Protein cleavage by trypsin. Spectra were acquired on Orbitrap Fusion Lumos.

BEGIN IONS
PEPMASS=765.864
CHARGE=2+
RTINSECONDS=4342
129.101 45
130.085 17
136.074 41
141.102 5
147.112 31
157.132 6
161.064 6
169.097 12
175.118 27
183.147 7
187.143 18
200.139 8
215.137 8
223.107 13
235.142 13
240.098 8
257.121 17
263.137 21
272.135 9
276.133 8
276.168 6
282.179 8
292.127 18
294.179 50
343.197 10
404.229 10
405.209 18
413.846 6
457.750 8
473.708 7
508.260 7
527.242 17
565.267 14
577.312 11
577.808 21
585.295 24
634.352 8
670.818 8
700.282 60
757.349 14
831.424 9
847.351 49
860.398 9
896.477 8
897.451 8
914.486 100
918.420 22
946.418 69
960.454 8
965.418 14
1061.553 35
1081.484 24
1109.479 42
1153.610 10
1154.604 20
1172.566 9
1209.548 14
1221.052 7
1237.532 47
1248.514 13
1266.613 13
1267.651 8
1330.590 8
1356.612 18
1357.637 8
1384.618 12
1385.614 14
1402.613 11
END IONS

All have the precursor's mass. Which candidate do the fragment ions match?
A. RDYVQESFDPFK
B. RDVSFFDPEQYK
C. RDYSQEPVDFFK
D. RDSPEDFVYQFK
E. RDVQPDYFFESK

Answer: D

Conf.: 99%
Explained peaks: 129.101 [y1-H2O] | 130.085 [y1-NH3] | 136.074 [Y immonium] | 147.112 [y1] | 235.142 [VY-CO internal] | 263.137 [VY internal] | 272.135 [b2] | 276.133 [QF internal] | 276.168 [y2-H2O] | 292.127 [YQ internal] | 294.179 [y2] | 405.209 [y3-NH3] | 473.708 [b8++] | 585.295 [y4] | 700.282 [b6] | 757.349 [precursor-NH3++] | 831.424 [y6] | 847.351 [b7] | 918.420 [a8] | 946.418 [b8] | 1081.484 [a9] | 1109.479 [b9] | 1172.566 [y9] | 1209.548 [a10] | 1237.532 [b10] | 1356.612 [y11-H2O] | 1384.618 [b11] | 1385.614 [b11 13C]